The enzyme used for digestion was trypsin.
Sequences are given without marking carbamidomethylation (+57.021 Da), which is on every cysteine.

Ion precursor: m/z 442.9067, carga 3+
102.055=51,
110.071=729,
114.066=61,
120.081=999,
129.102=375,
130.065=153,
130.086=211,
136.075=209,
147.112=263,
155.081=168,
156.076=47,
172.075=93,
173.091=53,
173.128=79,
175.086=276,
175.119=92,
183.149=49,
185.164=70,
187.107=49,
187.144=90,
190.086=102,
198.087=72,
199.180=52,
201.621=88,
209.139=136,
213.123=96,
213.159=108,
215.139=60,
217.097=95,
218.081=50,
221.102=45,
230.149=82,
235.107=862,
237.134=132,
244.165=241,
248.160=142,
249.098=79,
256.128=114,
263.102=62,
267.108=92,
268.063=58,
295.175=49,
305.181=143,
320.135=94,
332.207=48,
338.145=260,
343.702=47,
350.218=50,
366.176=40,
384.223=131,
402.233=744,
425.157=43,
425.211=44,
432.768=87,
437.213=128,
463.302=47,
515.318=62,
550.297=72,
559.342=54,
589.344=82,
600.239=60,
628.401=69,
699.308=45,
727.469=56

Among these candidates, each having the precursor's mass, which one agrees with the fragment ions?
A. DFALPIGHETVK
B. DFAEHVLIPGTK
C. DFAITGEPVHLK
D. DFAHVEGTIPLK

Choose B, DFAEHVLIPGTK. A count of matched b and y ions gives 2 for A, 12 for B, 2 for C and 4 for D.

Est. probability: 99%
Fragment matches:
immonium E: 102.055
immonium H: 110.071
immonium F: 120.081
y1-18: 129.102
y1-17: 130.086
y1: 147.112
PG internal: 155.081
VL-28 internal: 185.164
y4(2+): 201.621
HV-28 internal: 209.139
VL internal: 213.159
y2-18: 230.149
a2: 235.107
HV internal: 237.134
y2: 248.160
EH-18 internal: 249.098
PGT internal: 256.128
b2: 263.102
EH internal: 267.108
y3: 305.181
AEH-18 internal: 320.135
AEH internal: 338.145
HVL internal: 350.218
EHV internal: 366.176
y4-18: 384.223
y4: 402.233
y8(2+): 432.768
AEHV internal: 437.213
HVLI internal: 463.302
y5: 515.318
b5: 600.239
y6: 628.401
b6: 699.308
y7: 727.469